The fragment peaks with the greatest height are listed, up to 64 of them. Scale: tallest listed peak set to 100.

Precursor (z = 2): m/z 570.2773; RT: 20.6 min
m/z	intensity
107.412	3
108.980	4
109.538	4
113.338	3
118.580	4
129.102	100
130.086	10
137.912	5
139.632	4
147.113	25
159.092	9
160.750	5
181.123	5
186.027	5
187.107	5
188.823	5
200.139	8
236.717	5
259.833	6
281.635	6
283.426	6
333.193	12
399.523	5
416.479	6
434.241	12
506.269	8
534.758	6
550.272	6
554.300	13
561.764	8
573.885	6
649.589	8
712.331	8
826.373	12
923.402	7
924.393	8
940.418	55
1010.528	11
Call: AKNNYDTWK
Assignment confidence: 0.99
Elemental formula: C51H74N14O16
Organism: Flavobacterium johnsoniae
Observed mass: 1138.540 Da
Order taken from the database: Y5-D6
Assigned peaks: 147.113 (y1), 333.193 (y2), 434.241 (y3), 712.331 (y5), 826.373 (y6), 940.418 (y7), 534.758 (y8++), 200.139 (b2), 129.102 (y1-H2O), 130.086 (y1-NH3), 561.764 (parent-NH3++), 159.092 (immonium W)

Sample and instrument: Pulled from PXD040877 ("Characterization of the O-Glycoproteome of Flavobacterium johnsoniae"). The biological source of the sample is Flavobacterium johnsoniae UW101. The sample: strain: UW101; extract: SDS-PAGE gel bands, trypsin digest. The digest was prepared with trypsin. MS used: Orbitrap Fusion Lumos.